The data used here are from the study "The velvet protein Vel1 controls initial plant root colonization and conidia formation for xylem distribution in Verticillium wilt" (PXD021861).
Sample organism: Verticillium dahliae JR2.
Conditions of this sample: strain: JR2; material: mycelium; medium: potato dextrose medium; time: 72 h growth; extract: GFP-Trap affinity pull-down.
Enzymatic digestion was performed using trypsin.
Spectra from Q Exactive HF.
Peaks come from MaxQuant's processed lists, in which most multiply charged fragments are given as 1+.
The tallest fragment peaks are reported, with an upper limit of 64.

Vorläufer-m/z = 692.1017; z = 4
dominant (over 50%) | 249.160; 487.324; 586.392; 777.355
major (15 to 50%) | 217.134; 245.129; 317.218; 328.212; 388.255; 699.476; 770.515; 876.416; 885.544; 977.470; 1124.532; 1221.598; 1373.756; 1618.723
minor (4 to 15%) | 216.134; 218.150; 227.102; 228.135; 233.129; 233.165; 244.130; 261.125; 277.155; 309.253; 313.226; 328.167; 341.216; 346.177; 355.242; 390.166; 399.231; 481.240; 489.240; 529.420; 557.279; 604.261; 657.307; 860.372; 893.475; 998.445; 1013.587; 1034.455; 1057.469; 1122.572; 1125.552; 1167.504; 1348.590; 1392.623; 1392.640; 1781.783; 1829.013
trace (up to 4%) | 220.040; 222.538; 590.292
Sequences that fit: {"YITEGAHGNNPHTPEYVDAIVVAGIK": "90%"}
Modifications: none | Formula: C124H189N33O39 | Calculated mass: 2764.3820 Da | Precursor mass error: -1.6 ppm | Matched intensity: 53% | Measured neutral mass: 2764.378 Da
Peaks accounted for:
227.102,int. PE
228.135,int. VAG
249.160,a2
277.155,b2
317.218,y3
341.216,int. VAGI
388.255,y4
390.166,int. PEY
487.324,y5
586.392,y6
604.261,int. PEYVD
699.476,y7
770.515,y8
885.544,y9
998.445,b18^2
1057.469,b10
1373.756,y13
1392.623,b13
1618.723,b15
1781.783,b16